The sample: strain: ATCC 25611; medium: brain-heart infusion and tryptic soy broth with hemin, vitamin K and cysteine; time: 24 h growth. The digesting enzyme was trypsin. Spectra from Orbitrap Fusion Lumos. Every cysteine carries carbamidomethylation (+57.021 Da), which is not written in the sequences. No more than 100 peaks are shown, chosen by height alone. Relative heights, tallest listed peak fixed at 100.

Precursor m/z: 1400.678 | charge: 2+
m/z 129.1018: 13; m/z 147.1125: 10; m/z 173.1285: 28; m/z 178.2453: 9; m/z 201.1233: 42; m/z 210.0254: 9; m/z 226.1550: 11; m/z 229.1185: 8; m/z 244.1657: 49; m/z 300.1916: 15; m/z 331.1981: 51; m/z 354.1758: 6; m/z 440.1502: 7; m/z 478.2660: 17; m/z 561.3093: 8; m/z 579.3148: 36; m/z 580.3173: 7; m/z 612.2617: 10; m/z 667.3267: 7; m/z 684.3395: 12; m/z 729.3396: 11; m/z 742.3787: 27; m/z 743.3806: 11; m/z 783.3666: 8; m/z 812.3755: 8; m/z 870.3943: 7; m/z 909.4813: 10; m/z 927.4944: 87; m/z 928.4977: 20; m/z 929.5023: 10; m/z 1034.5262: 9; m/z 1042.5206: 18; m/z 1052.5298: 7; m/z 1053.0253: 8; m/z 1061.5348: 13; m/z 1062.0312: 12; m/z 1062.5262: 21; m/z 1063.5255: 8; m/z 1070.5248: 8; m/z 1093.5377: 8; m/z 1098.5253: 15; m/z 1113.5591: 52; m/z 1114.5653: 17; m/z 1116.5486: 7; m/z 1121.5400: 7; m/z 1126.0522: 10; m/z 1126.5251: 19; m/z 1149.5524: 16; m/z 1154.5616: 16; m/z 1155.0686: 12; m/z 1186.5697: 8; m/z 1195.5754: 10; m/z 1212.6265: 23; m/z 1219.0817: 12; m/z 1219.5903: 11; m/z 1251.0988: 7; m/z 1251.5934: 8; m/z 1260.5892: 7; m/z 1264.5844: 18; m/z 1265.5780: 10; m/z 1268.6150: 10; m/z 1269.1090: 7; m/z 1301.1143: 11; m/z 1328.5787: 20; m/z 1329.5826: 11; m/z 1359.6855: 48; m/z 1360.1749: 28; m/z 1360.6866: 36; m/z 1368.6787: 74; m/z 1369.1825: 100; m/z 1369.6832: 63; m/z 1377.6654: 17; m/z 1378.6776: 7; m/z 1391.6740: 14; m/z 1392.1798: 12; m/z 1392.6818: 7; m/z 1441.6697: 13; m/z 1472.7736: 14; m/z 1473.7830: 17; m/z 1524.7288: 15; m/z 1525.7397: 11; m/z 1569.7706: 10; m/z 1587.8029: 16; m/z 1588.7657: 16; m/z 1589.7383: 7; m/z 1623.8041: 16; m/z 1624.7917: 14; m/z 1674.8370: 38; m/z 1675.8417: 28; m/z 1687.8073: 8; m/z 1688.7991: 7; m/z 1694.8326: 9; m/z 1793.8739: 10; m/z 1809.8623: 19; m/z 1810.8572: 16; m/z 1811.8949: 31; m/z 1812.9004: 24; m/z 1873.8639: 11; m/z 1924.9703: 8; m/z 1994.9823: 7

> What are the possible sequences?
TVVEGEGGM[+15.9949]IHSDIFVADGKYTFSPK 99%

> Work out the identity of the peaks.
- y1-H2O, 129.1018
- y1, 147.1125
- a2, 173.1285
- b2, 201.1233
- y2-H2O, 226.1550
- int. VE, 229.1185
- y2, 244.1657
- b3, 300.1916
- y3, 331.1981
- y4, 478.2660
- y5-H2O, 561.3093
- y5, 579.3148
- y5 isotope, 580.3173
- b8, 729.3396
- y6, 742.3787
- y6 isotope, 743.3806
- b9-CH4SO, 812.3755
- y8-H2O, 909.4813
- y8, 927.4944
- y8 isotope, 928.4977
- y8 2nd isotope, 929.5023
- y9, 1042.5206
- y20-CH4SO^2+, 1061.5348
- y20-CH4SO^2+ isotope, 1062.0312
- b11-CH4SO, 1062.5262
- b11-CH4SO isotope, 1063.5255
- y20^2+, 1093.5377
- a11, 1098.5253
- y10, 1113.5591
- y10 isotope, 1114.5653
- b11, 1126.5251
- y21-NH3^2+, 1149.5524
- y22-CH4SO^2+, 1154.5616
- y22-CH4SO^2+ isotope, 1155.0686
- y22^2+, 1186.5697
- y11, 1212.6265
- y23-CH4SO^2+, 1219.0817
- y23-CH4SO^2+ isotope, 1219.5903
- y23^2+, 1251.0988
- y23^2+ isotope, 1251.5934
- b13-CH4SO, 1264.5844
- b13-CH4SO isotope, 1265.5780
- b13, 1328.5787
- b13 isotope, 1329.5826
- y12, 1359.6855
- y12 isotope, 1360.6866
- parent-CH4SO^2+, 1368.6787
- parent-CH4SO^2+ isotope, 1369.1825
- parent-CH4SO^2+ 2nd isotope, 1369.6832
- b14-CH4SO, 1377.6654
- b14-CH4SO isotope, 1378.6776
- parent-H2O^2+, 1391.6740
- parent-H2O^2+ isotope, 1392.1798
- parent-H2O^2+ 2nd isotope, 1392.6818
- b14, 1441.6697
- y13, 1472.7736
- y13 isotope, 1473.7830
- b15-CH4SO, 1524.7288
- b15-CH4SO isotope, 1525.7397
- y14, 1587.8029
- b16-CH4SO, 1623.8041
- y15, 1674.8370
- y15 isotope, 1675.8417
- b16, 1687.8073
- b16 isotope, 1688.7991
- b17-CH4SO, 1694.8326
- y16-H2O, 1793.8739
- b18-CH4SO, 1809.8623
- b18-CH4SO isotope, 1810.8572
- y16, 1811.8949
- y16 isotope, 1812.9004
- b18, 1873.8639
- y17, 1924.9703
- b20-CH4SO, 1994.9823

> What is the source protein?
TonB-dependent receptor (CTM58_08615, A0A2M8TW07), residues 434 to 459; number of other genes with the same peptide: 12.

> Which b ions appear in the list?
b2, b3, b8, b11, b13, b14, b16 and b18.

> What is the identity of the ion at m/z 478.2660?
The ion observed at m/z 478.2660 is y4. It represents the last 4 residues (FSPK), charge 1+.